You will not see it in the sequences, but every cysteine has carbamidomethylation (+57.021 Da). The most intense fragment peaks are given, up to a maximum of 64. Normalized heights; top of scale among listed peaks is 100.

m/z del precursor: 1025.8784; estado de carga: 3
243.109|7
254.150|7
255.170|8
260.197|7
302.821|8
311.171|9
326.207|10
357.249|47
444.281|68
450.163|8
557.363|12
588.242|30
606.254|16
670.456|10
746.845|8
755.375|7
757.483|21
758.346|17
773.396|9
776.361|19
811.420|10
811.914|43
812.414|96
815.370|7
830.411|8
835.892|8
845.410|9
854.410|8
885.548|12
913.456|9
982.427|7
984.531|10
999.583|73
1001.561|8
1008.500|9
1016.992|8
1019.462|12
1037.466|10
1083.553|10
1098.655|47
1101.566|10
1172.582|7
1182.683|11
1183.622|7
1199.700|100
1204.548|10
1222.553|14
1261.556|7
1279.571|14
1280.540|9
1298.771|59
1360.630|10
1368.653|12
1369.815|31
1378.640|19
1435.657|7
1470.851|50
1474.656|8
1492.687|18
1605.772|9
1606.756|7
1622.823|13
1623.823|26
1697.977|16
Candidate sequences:
- GSM[Oxidation]GTGVGLGGFGGAGVGGITAVTVNQSLLSPLK (99%)
PTMs: oxidation on M3 | Chemical formula: C133H223N37O44S | Calculated monoisotopic mass: 3074.6070 Da | Bond coverage: 22 of 33 | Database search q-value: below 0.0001 | Source protein: Keratin, type II cytoskeletal 8 (Krt8, P11679) | Observed mass: 3074.613 Da
Interpreted peaks: 243.109 [internal NQ]; 260.197 [y_2]; 357.249 [y_3]; 444.281 [y_4]; 450.163 [b_5]; 557.363 [y_5]; 588.242 [b_7-H2O]; 606.254 [b_7]; 670.456 [y_6]; 757.483 [y_7]; 758.346 [b_9-H2O]; 776.361 [b_9]; 815.370 [b_10-H2O]; 885.548 [y_8]; 999.583 [y_9]; 1019.462 [b_12-H2O]; 1037.466 [b_12]; 1098.655 [y_10]; 1182.683 [y_11-NH3]; 1199.700 [y_11]; 1204.548 [b_15-H2O]; 1222.553 [b_15]; 1261.556 [b_16-H2O]; 1279.571 [b_16]; 1298.771 [y_12]; 1360.630 [b_17-H2O]; 1369.815 [y_13]; 1378.640 [b_17]; 1435.657 [b_18]; 1470.851 [y_14]; 1474.656 [b_19-H2O]; 1492.687 [b_19]; 1605.772 [b_20]; 1697.977 [y_17]

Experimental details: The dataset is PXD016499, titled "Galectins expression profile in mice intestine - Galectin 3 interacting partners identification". The material is from Mus musculus. Conditions of this sample: strain: C57BL/6; material: jejunum enterocytes. Cleaved with trypsin. Ions fragmented via HCD.